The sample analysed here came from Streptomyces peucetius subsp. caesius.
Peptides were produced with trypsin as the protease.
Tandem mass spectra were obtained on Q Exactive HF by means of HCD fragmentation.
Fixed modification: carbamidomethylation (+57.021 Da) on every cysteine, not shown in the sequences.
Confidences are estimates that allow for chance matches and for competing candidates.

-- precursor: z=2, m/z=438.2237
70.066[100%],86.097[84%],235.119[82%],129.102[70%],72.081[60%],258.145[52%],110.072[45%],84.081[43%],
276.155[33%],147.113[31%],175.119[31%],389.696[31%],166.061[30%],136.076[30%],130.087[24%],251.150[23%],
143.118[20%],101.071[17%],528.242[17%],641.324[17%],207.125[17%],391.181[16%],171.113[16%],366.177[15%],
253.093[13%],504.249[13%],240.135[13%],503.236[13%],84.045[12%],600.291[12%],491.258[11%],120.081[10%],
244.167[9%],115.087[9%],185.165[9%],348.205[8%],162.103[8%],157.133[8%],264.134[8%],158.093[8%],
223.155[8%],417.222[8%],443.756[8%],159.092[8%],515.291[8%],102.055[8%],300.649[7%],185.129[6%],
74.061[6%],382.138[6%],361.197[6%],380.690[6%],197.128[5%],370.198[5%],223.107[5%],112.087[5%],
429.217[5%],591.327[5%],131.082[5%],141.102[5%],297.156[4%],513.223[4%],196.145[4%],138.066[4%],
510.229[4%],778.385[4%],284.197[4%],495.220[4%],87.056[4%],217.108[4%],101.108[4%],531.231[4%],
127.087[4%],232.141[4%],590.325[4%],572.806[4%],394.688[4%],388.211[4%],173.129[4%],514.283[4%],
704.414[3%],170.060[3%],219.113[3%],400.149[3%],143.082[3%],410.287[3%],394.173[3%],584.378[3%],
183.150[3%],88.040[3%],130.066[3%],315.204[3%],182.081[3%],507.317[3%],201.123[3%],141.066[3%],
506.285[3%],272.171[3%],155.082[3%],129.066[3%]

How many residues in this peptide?
Its length is 7 residues.

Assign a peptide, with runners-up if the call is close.
PHLHDEK
How sure: near certain, 99%

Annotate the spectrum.
70.066 (immonium P) | 84.045 (immonium E-H2O) | 84.081 (immonium K-NH3) | 86.097 (immonium L/I) | 88.040 (immonium D) | 101.108 (immonium K) | 102.055 (immonium E) | 110.072 (immonium H) | 129.102 (y1-H2O) | 130.087 (y1-NH3) | 147.113 (y1) | 207.125 (a2) | 217.108 (b2-H2O) | 223.155 (int HL-CO) | 235.119 (b2) | 251.150 (int HL) | 253.093 (int HD) | 258.145 (y2-H2O) | 276.155 (y2) | 300.649 (b5^2) | 348.205 (b3) | 366.177 (int LHD) | 380.690 (y6-H2O^2) | 382.138 (int HDE) | 388.211 (int HLH) | 389.696 (y6^2) | 391.181 (y3) | 429.217 (parent-H2O^2) | 495.220 (int LHDE) | 503.236 (int HLHD) | 510.229 (y4-H2O) | 528.242 (y4) | 600.291 (b5) | 641.324 (y5) | 778.385 (y6)

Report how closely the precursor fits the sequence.
m/z (calc) = 438.2221; error = +3.6 ppm.